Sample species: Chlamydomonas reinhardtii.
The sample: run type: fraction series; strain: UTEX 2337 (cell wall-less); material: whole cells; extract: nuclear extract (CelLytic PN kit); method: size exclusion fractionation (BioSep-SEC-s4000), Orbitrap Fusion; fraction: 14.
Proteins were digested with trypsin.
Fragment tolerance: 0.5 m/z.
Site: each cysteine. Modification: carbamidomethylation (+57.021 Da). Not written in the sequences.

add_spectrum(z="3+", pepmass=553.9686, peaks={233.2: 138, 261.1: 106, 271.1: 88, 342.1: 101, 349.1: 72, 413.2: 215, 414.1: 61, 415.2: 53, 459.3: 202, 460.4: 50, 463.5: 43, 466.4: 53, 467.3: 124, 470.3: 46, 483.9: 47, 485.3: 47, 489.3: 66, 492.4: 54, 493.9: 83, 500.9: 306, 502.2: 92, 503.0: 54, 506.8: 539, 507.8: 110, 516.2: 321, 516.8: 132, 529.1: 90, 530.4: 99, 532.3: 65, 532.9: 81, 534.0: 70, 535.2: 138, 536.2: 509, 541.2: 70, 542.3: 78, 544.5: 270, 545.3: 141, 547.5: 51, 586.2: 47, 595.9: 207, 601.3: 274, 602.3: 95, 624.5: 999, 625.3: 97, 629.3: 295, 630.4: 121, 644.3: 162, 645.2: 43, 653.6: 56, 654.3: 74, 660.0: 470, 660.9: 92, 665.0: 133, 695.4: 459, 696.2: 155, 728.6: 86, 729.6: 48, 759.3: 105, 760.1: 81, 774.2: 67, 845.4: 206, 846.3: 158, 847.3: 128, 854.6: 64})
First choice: AAQAAGPDHLVGLGNLR (99%)
Modified residues: none
Formula: C71H118N24O22
Calculated mass: 1658.8853 Da
Share of listed intensity explained: 48%
Backbone bonds with an ion: 8 of 16
Source protein: Large ribosomal subunit protein uL15/eL18 domain-containing protein (CHLRE_11g476800v5, A0A2K3D8F3)
Location: 105-121
Species: Chlamydomonas reinhardtii
Specificity: one end was not made by the enzyme
Peak assignments:
b3: 271.1
b4: 342.1
b5: 413.2
b5 M+1: 414.1
y4: 459.3
y4 M+1: 460.4
b6: 470.3
y15^3: 506.8
b11^2: 516.2
y10^2: 547.5
y11^2: 595.9
b13^2: 601.3
y12^2: 624.5
y6: 629.3
y6 M+1: 630.4
y13^2: 660.0
y14^2: 695.4
y15^2: 759.3